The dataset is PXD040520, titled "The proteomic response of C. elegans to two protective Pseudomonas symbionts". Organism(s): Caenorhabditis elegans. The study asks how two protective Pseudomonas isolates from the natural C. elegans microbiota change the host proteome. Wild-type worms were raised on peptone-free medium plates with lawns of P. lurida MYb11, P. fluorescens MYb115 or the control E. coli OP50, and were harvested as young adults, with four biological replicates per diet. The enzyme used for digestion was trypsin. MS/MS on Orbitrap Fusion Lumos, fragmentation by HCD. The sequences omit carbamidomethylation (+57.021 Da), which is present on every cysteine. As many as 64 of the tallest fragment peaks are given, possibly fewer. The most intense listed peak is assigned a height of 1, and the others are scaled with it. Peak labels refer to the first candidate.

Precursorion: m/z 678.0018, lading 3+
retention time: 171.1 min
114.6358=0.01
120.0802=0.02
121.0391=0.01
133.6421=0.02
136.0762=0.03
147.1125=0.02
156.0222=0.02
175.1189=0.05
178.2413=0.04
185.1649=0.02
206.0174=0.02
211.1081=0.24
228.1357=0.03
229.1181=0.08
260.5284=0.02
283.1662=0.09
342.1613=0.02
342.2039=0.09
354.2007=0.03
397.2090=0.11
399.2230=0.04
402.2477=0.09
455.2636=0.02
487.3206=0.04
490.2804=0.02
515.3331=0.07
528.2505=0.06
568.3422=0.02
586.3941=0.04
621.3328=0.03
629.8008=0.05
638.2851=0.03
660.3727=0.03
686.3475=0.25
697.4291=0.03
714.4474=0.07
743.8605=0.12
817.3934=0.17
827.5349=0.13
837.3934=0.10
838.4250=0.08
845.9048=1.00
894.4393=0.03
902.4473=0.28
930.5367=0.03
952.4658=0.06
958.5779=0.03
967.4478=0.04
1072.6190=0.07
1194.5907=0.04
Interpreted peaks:
m/z 175.1189: y1
m/z 629.8008: y10²⁺
m/z 845.9048: y14²⁺
m/z 902.4473: y15²⁺
m/z 229.1181: b2
m/z 342.2039: b3
m/z 837.3934: y14-NH3²⁺
m/z 211.1081: b2-H2O
m/z 120.0802: imm(F)
m/z 136.0762: imm(Y)
Best hit: DILATYPEYDTDFSLLR (favoured, 75%)